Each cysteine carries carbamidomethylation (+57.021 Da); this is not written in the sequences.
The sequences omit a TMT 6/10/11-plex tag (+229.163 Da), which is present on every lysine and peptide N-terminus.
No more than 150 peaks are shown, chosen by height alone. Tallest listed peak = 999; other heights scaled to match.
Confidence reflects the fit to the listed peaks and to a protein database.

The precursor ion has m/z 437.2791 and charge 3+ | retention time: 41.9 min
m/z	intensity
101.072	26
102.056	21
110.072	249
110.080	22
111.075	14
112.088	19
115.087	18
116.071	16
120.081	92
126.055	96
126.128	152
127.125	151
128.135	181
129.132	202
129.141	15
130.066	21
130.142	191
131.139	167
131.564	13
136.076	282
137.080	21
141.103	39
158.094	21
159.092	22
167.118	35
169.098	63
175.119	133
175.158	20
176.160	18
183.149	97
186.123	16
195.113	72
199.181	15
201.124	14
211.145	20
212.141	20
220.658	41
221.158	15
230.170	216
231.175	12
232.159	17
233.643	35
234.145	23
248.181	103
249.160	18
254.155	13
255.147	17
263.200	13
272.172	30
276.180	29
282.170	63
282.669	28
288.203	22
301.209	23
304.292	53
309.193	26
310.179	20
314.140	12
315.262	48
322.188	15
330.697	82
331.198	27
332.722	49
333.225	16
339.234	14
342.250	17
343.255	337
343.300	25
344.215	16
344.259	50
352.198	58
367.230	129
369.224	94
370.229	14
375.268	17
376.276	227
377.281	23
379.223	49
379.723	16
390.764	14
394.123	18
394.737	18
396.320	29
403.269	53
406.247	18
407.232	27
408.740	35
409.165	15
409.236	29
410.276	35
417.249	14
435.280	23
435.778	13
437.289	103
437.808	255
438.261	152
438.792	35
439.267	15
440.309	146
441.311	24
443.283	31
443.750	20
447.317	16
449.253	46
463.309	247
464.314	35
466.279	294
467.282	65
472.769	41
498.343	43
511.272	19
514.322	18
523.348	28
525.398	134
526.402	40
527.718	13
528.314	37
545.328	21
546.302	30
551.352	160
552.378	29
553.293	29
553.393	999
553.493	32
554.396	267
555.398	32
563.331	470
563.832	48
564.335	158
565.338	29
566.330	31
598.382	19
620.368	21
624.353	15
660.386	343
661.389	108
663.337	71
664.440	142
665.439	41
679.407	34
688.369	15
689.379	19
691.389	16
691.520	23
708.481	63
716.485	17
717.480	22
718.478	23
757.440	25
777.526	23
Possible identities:
1. LPLPPPPPPR (almost certain)
PTMs: only the fixed ones; Calculated monoisotopic mass: 1308.8121 Da; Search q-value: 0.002; Termini: one end was not made by the enzyme
Assigned peaks:
553.393 b3
563.331 y5
660.386 y6
343.255 b1
466.279 y4
554.396 b3 13C
230.170 cleaved tag
129.132 tag reporter
130.142 tag reporter
128.135 tag reporter
131.139 tag reporter
564.335 y5 13C
126.128 tag reporter
127.125 tag reporter
440.309 b2
525.398 a3
175.119 y1
661.389 y6 13C
183.149 int. PL-28
369.224 y3
330.697 y6^2
195.113 int. PP
467.282 y4 13C
282.170 y5^2
352.198 y3-17
344.259 b1 13C
379.223 y7^2
315.262 a1
449.253 y4-17
526.402 a3 13C
167.118 int. PP-28
233.643 y4^2
555.398 b3 13C2
272.172 y2
546.302 y5-17
565.338 y5 13C2
282.669 y5^2 13C
331.198 y6^2 13C
757.440 y7
441.311 b2 13C
158.094 y1-17
211.145 int. PL
112.088 imm(R-17)
255.147 y2-17
379.723 y7^2 13C
129.141 tag reporter
370.229 y3 13C
231.175 cleaved tag 13C

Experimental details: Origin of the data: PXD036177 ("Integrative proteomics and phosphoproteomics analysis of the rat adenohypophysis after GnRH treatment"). Species of origin: Rattus norvegicus. Sample conditions: material: adenohypophysis; multiplexed conditions: negative control and GnRH (gonadorelin) treated. Protease used: trypsin. Precursors were fragmented using HCD; instrument: Q Exactive HF.